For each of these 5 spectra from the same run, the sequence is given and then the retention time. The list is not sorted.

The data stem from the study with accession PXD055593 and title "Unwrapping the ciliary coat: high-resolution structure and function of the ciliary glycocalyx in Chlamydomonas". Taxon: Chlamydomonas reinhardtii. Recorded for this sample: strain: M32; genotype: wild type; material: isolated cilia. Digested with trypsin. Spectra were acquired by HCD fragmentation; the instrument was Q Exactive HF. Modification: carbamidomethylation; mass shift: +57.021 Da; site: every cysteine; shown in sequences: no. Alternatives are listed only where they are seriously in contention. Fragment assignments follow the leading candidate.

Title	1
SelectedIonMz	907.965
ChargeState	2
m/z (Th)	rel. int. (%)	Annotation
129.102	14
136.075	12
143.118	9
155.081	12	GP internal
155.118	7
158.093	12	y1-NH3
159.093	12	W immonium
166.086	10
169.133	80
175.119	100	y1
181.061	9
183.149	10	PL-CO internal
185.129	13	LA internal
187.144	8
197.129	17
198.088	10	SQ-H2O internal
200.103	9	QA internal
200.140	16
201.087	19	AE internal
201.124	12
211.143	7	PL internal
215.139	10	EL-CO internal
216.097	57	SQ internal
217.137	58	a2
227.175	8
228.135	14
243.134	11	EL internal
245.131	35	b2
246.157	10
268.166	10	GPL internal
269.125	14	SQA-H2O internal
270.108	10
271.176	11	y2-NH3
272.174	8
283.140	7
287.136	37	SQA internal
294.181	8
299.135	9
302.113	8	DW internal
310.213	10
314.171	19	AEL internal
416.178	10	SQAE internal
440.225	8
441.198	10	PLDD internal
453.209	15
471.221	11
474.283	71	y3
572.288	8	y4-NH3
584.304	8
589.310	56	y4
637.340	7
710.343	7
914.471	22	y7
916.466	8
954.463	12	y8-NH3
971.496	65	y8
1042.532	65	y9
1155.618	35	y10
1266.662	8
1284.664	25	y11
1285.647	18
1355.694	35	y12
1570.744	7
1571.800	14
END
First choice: LMSQAELAGPLDDWLR, probability 99%
Retention time: 164.7 min

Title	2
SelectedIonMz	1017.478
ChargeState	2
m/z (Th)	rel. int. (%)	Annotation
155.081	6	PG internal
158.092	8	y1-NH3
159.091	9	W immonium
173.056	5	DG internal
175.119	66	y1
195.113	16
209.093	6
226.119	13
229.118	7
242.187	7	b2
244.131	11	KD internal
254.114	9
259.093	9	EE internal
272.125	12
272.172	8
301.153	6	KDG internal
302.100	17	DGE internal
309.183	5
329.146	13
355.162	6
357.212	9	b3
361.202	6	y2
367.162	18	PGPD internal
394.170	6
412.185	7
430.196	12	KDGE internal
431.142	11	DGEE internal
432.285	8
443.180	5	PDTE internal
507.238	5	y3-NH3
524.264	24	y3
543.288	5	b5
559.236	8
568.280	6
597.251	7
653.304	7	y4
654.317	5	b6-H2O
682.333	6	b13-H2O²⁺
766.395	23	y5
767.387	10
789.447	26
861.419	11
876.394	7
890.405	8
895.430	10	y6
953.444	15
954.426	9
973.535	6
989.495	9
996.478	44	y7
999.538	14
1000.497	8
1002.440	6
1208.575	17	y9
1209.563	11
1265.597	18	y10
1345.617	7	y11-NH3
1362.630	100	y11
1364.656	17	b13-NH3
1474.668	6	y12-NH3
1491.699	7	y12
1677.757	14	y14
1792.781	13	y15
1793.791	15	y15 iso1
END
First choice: IKDGEEPGPDTELEYWR, probability 99%
Retention time: 101.8 min

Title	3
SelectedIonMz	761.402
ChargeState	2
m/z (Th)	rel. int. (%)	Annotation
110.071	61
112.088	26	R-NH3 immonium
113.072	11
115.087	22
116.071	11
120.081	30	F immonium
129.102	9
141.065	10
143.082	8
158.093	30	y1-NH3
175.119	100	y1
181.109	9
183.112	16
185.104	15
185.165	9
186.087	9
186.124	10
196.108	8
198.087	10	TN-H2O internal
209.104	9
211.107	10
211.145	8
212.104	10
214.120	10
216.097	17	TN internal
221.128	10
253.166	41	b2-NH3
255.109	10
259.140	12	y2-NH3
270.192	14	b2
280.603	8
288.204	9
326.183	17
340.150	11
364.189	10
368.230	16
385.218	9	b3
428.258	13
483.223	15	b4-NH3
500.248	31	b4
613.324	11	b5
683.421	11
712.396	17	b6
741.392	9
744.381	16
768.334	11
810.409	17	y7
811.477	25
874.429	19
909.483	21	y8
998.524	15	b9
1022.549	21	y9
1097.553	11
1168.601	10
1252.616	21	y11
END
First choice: IRDDLVATNTFTR, probability 99%
Retention time: 82.9 min

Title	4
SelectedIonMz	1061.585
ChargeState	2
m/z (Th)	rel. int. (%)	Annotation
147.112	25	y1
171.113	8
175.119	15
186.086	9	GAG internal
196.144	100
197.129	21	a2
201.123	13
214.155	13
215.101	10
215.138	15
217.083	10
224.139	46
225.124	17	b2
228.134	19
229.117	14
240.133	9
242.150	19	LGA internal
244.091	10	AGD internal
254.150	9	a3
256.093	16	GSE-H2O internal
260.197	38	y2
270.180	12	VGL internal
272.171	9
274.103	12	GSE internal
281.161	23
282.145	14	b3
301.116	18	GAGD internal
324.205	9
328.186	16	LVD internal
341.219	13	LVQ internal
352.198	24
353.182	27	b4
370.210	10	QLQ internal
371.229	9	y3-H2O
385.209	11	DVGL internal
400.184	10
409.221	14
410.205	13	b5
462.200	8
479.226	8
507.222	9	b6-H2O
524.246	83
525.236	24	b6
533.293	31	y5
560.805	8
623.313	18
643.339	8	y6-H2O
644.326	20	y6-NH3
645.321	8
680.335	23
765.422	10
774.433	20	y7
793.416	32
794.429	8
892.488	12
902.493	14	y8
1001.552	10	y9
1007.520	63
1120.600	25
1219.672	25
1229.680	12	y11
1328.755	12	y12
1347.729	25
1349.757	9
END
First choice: [Gln->pyro-Glu]-QLGAGDVGLVDLVQLQGSELK, probability 99%
Retention time: 164.7 min

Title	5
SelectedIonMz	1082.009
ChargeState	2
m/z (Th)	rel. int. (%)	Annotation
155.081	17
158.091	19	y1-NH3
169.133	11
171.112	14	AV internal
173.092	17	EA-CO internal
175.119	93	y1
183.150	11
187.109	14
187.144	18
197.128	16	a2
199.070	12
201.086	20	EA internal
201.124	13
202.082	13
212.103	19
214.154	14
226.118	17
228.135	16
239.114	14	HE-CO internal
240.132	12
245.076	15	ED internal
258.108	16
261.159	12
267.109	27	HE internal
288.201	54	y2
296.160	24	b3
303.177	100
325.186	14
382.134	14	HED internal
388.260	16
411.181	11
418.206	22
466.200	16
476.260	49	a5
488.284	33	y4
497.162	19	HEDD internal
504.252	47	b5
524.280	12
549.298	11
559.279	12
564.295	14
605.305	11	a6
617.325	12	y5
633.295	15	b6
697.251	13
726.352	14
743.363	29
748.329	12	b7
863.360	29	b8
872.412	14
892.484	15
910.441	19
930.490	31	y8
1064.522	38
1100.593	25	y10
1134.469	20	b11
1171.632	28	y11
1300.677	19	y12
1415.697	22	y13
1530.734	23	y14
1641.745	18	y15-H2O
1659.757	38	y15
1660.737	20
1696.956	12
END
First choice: [Gln->pyro-Glu]-QLAAHEDDEAAVAELEAELR, probability 99%
Retention time: 154.8 min